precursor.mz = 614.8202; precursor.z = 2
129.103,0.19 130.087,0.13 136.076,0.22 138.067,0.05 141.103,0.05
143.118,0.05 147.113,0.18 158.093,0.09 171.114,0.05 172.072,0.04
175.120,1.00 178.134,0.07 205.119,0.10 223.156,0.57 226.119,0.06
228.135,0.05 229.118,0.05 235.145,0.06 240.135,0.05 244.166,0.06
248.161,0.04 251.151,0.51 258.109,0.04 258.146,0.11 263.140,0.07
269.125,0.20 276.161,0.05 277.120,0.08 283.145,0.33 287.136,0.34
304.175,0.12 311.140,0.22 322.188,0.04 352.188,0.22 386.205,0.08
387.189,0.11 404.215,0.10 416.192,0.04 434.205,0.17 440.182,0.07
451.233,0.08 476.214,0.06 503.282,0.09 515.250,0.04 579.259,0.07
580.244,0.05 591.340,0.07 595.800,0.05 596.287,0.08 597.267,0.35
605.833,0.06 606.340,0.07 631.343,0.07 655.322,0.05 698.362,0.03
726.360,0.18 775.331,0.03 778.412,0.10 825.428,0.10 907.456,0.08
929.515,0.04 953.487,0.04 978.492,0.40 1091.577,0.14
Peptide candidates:
1) HLAEFGAVQEK (confidence 99%)
Molecular formula: C55H85N15O17
Mass error: +0.9 ppm
Source protein: Very long-chain specific acyl-CoA dehydrogenase, mitochondrial (A0A8R2LU12)
Precursor neutral mass: 1227.626 Da
Order taken from the database: none
Assigned peaks: {"a2": 223.156, "b2": 251.151, "y9": 978.492, "y1-H2O": 129.103, "y1": 147.113, "b7": 726.360, "y10": 1091.577, "y1-NH3": 130.087, "b3-H2O": 304.175, "y3-NH3": 387.189, "y2-H2O": 258.146, "y7": 778.412, "b8": 825.428, "y3": 404.215, "y4": 503.282, "b4": 451.233, "y8": 907.456, "y3-H2O": 386.205, "y6": 631.343, "b6": 655.322, "internal-GAV": 228.135, "b3": 322.188, "b9": 953.487, "a7": 698.362}

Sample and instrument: Sample: Bombyx mori. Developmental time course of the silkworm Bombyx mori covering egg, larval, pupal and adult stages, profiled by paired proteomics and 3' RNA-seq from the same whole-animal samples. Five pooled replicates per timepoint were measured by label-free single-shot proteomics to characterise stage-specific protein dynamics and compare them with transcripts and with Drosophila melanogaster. Peptides were produced with trypsin as the protease. Data were collected with HCD fragmentation on Orbitrap Exploris 480.